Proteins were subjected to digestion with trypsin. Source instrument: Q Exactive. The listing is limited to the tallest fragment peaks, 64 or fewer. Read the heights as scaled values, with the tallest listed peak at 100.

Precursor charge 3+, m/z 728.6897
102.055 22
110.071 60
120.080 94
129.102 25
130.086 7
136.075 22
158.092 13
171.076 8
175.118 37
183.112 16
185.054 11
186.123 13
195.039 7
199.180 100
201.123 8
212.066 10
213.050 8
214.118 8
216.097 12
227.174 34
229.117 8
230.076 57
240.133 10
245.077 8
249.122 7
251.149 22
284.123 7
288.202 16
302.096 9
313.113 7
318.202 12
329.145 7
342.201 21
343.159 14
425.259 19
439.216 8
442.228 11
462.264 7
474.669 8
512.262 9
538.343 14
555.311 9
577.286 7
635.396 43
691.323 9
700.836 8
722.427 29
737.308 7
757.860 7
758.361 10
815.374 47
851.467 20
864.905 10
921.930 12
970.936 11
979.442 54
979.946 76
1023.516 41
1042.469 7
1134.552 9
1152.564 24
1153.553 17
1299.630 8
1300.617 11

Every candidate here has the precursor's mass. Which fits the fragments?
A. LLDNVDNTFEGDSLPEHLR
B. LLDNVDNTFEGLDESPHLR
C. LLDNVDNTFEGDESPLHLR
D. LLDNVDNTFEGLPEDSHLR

C - LLDNVDNTFEGDESPLHLR.

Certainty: near certain, 99%
Peak labels:
175.12,y1
288.20,y2
425.26,y3
538.34,y4
635.40,y5
318.20,y5++
722.43,y6
851.47,y7
1023.52,y9
512.26,y9++
1152.56,y10
1299.63,y11
700.84,y12++
757.86,y13++
815.37,y14++
864.91,y15++
921.93,y16++
979.44,y17++
227.17,b2
342.20,b3
555.31,b5
158.09,y1-NH3
1134.55,y10-H2O
970.94,y17-NH3++
439.22,b4-NH3
199.18,a2
186.12,NV-CO internal
201.12,LD-CO internal
214.12,NV internal
216.10,NT internal
229.12,LD internal
230.08,DN internal
245.08,DE internal
249.12,TF internal
251.15,LH internal
302.10,EGD internal
329.15,DNV internal
343.16,LDN internal
442.23,LDNV internal
102.06,Imm-E
110.07,Imm-H
120.08,Imm-F
758.36,y13++ M+1
979.95,y17++ M+1